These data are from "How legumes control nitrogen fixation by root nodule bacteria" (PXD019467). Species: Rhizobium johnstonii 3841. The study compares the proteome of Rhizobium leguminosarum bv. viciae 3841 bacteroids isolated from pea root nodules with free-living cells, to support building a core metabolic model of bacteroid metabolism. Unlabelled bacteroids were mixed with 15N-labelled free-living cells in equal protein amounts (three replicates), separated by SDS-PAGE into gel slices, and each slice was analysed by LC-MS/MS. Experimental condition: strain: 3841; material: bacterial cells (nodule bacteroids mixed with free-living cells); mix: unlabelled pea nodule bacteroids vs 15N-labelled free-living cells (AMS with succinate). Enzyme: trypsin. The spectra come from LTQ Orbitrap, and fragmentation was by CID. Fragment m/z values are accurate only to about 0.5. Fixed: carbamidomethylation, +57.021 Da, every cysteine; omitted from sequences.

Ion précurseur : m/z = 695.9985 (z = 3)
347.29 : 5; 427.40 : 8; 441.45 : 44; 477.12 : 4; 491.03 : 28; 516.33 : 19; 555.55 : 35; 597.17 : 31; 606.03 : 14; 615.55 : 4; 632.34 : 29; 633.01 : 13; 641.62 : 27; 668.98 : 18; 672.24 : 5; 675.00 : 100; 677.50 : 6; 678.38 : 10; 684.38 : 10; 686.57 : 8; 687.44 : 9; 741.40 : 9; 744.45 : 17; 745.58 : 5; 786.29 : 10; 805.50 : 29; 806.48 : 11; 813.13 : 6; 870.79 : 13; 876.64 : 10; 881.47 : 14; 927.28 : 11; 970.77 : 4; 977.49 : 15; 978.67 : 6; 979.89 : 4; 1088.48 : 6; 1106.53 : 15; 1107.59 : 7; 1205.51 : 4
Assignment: RDEDVEHVETAPM(ox)VDLSK
Estimated probability: 99%
Chemical formula: C86H140N24O34S
Calculated mass: 2084.9684 Da
Mass error: +2.5 ppm
Protein: Ribonuclease E (rne, Q1MIH4)
Neutral mass: 2084.974 Da
Order not shown by the fragments: R1-D4, P12-V14
What each peak is:
347.29 : 5 [y3]; 427.40 : 8 [?]; 441.45 : 44 [b7++]; 477.12 : 4 [?]; 491.03 : 28 [b8++]; 516.33 : 19 [b4]; 555.55 : 35 [b9++]; 597.17 : 31 [?]; 606.03 : 14 [b10++ or y16+++]; 615.55 : 4 [b5]; 632.34 : 29 [b11-H2O++]; 633.01 : 13 [?]; 641.62 : 27 [b11++]; 668.98 : 18 [?]; 672.24 : 5 [y12++]; 675.00 : 100 [?]; 677.50 : 6 [?]; 678.38 : 10 [?]; 684.38 : 10 [?]; 686.57 : 8 [?]; 687.44 : 9 [?]; 741.40 : 9 [?]; 744.45 : 17 [b6]; 745.58 : 5 [b6 isotope]; 786.29 : 10 [y14++]; 805.50 : 29 [y7]; 806.48 : 11 [y7 isotope]; 813.13 : 6 [b14++]; 870.79 : 13 [b15++]; 876.64 : 10 [y8]; 881.47 : 14 [b7]; 927.28 : 11 [b16++]; 970.77 : 4 [b17++]; 977.49 : 15 [y9]; 978.67 : 6 [y9 isotope]; 979.89 : 4 [?]; 1088.48 : 6 [?]; 1106.53 : 15 [y10]; 1107.59 : 7 [y10 isotope]; 1205.51 : 4 [?]